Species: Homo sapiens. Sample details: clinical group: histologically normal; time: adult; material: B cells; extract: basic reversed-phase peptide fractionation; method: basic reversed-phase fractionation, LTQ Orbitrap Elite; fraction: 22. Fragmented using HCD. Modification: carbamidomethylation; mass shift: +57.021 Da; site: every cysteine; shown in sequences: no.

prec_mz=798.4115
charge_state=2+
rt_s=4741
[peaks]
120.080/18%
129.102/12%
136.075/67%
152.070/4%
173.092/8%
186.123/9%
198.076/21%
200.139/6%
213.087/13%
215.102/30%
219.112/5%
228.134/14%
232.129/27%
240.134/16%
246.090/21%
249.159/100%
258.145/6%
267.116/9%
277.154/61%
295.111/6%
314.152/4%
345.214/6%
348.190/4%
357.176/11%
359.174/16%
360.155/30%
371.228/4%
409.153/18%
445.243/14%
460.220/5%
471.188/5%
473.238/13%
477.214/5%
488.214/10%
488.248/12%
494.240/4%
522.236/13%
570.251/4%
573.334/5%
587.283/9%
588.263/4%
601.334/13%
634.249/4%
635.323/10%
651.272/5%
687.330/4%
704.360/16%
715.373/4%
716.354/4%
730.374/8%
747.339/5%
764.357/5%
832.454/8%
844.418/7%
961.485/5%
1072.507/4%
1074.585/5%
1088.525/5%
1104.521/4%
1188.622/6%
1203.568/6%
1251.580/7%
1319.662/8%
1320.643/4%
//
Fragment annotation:
ion	m/z
y2 +NV	232.129
y3 +I	345.214
y6 +PDF	704.360
y7 +K	832.454
y9 +LE	1074.585
y10 +N	1188.622
y11 +M	1319.662
b2 +IY	277.154
b4 +MN	522.236
b5 +L	635.323
b6 +E	764.357
y2-17	215.102
y6-17	687.330
b6-17	747.339
a2	249.159
a4	494.240
internal NL-28	200.139
internal PD	213.087
internal NL	228.134
internal EK-18	240.134
internal MN	246.090
internal EK	258.145
internal YM-28	267.116
internal YM	295.111
internal NLE	357.176
internal MNL	359.174
internal PDF	360.155
internal LEK	371.228
internal YMN	409.153
internal PDFI	473.238
internal MNLE	488.214
internal KPDF	488.248
internal PDFIN	587.283
immonium F	120.080
immonium Y	136.075
Likeliest peptide: IYMNLEKPDFINV 99%
Modified residues: none; Chemical formula: C74H114N16O21S; Precursor mass error: +1.2 ppm; Explained intensity: 76%; Backbone bonds with an ion: 8 of 12; Protein: 26S proteasome non-ATPase regulatory subunit 1 (PSMD1, Q99460); Precursor neutral mass: 1594.808 Da; Order not fixed by the main ion series: I1-Y2, P8-F10, N12-V13